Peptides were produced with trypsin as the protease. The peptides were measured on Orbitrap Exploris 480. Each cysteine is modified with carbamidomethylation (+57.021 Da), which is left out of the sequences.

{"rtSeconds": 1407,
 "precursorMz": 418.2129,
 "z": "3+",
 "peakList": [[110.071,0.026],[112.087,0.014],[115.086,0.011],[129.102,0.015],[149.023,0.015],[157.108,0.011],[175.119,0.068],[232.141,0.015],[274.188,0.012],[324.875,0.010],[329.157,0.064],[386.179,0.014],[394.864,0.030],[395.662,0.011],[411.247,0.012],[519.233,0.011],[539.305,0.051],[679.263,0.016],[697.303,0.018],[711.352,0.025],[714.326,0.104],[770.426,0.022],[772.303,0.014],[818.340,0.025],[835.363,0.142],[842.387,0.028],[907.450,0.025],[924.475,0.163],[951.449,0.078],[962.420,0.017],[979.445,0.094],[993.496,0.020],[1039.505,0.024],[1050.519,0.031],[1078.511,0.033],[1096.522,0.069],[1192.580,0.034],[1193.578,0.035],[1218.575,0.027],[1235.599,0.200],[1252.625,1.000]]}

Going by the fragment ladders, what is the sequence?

The 3+ precursor at m/z 418.2129 corresponds to a neutral mass of 1251.617 Da.

Series: y; read from: C-terminus; start: water plus a proton (19.018):
y1 175.119: +156.101 = R
y2 274.188: +99.069 = V
y3 411.247: +137.059 = H
y4 539.305: +128.058 = Q
y6 711.352: +172.047 = possibly D + G (order not shown)
y8 924.475: +213.123 = possibly G + R, or N + V (order not shown)
y9 1039.505: +115.030 = possibly D
y10 1096.522: +57.017 = G
Delta mass, final y ion to intact peptide (MH+): 156.10 = R

For the b series, read from the N-terminus and start from a proton (1.007):
b 329.157: +328.150 = unidentified residues
b 386.179: +57.022 = G
b 714.326: +328.147 = unidentified residues
b 842.387: +128.061 = Q
b 979.445: +137.058 = H
b 1078.511: +99.066 = V
Beyond the last b ion, up to the whole peptide (MH+, less water): 156.10 = R

Given the precursor mass, the b ion at 386.179 and the y ion at 711.352 break bonds that are 156.10 apart: R

Result: RG{115.030}GR{172.047}QHVR, incomplete where a mass is shown.

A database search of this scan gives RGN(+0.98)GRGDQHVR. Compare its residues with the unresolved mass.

The gap of 115.030 is N(+0.98), calculated 115.027.
The gap of 172.047 is GD, calculated 172.048.
The whole peptide comes to 1251.618 Da, against 1251.617 measured.

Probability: 99%
Fragment ions: 110.071 = H immonium; 112.087 = R-NH3 immonium; 157.108 = y1-H2O; 175.119 = y1; 274.188 = y2; 329.157 = b3; 386.179 = b4; 411.247 = y3; 539.305 = y4; 697.303 = b7-NH3; 711.352 = y6; 714.326 = b7; 842.387 = b8; 907.450 = y8-NH3; 924.475 = y8; 951.449 = a9; 962.420 = b9-NH3; 979.445 = b9; 1039.505 = y9; 1050.519 = a10; 1078.511 = b10; 1096.522 = y10; 1252.625 = prec